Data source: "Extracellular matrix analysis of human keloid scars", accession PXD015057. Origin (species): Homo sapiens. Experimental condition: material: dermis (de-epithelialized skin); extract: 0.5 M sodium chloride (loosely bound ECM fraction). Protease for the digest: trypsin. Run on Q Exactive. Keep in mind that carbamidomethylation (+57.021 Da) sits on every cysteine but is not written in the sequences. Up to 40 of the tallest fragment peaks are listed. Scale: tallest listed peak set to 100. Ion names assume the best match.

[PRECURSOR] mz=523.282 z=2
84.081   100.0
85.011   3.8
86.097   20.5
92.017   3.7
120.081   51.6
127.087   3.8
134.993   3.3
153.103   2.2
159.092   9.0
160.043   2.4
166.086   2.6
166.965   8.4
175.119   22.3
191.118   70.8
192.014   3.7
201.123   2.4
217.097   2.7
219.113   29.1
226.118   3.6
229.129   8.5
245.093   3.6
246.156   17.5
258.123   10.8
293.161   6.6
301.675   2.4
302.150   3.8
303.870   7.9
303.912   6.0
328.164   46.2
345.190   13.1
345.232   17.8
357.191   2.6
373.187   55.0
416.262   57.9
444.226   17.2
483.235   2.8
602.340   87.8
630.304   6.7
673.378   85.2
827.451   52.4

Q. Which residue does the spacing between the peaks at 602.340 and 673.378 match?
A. Gap of 71.038 observed, consistent with residue mass 71.037 for alanine (A).

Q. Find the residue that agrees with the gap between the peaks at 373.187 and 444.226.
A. The gap comes to 71.039. The residue that fits is alanine (A), residue mass 71.037.

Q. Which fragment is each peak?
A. 175.119 y1 +R | 246.156 y2 +A | 602.340 y5 +ARE | 301.675 y5^2 | 673.378 y6 +A | 373.187 b3 +M(+15.99)KP | 444.226 b4 +A | 229.129 y2-NH3 | 357.191 y3-H2O | 293.161 y5-NH3^2 | 258.123 b2-H2O | 345.190 a3 | 84.081 immonium K-NH3

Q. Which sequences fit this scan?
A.
- M(+15.99)KPAAREAR (probable)

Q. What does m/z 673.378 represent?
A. m/z 673.378 is due to y6, that is, the last 6 residues (AAREAR), charge 1+.

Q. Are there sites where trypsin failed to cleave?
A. 1 found, after R6.

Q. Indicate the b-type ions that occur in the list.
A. b3 and b4.